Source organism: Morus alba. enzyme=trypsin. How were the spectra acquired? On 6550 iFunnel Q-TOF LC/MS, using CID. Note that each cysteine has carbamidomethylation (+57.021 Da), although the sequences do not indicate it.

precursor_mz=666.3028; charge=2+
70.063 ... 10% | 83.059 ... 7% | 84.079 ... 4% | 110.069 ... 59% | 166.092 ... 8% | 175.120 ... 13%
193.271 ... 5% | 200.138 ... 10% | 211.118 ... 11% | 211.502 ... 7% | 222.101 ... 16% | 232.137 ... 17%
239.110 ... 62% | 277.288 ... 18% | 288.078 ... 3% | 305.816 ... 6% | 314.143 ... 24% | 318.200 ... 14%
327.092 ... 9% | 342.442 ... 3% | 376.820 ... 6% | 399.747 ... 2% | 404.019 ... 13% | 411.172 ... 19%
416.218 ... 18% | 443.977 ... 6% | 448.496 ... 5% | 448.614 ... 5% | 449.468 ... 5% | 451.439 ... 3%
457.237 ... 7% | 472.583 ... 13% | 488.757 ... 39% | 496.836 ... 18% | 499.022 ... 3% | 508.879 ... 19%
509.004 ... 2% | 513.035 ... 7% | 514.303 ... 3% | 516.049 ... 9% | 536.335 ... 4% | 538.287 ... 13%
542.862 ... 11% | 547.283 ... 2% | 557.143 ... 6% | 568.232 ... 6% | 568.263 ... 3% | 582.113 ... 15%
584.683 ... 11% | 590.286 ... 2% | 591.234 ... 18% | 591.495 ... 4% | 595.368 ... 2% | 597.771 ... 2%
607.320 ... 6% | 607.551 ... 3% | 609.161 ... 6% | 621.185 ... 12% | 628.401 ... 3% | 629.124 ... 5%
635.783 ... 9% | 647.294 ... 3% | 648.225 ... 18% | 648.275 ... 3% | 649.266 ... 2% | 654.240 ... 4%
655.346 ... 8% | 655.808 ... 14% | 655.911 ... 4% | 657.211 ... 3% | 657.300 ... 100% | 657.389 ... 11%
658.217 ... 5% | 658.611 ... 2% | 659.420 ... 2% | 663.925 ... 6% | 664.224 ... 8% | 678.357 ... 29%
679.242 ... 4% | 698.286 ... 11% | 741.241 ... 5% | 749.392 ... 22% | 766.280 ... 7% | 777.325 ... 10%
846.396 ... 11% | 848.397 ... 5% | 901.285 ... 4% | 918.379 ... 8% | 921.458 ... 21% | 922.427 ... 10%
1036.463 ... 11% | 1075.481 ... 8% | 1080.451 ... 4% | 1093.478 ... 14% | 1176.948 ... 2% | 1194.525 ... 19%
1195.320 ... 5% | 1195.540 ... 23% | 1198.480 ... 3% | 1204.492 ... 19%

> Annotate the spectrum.
70.063 -> imm P, 110.069 -> imm H, 175.120 -> y1, 211.118 -> a2, 239.110 -> b2, 590.286 -> y5-NH3, 597.771 -> y12^2, 607.320 -> y5, 654.240 -> b7, 657.300 -> p-H2O^2, 678.357 -> y6, 749.392 -> y7, 846.396 -> y8-H2O, 921.458 -> y9, 1036.463 -> y10, 1075.481 -> y11-H2O, 1093.478 -> y11, 1194.525 -> y12

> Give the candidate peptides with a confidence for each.
#1 HTGDGDAAPSFTR | high, 99%

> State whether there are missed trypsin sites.
None.

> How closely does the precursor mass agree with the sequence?
Taking 666.3024 as the calculated m/z, the error equals +0.6 ppm.

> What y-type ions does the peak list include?
y1, y5, y6, y7, y9, y10, y11 and y12.

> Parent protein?
Cysteine proteinase inhibitor (L484_024003, W9RNY7, Morus notabilis), residues 126 to 138.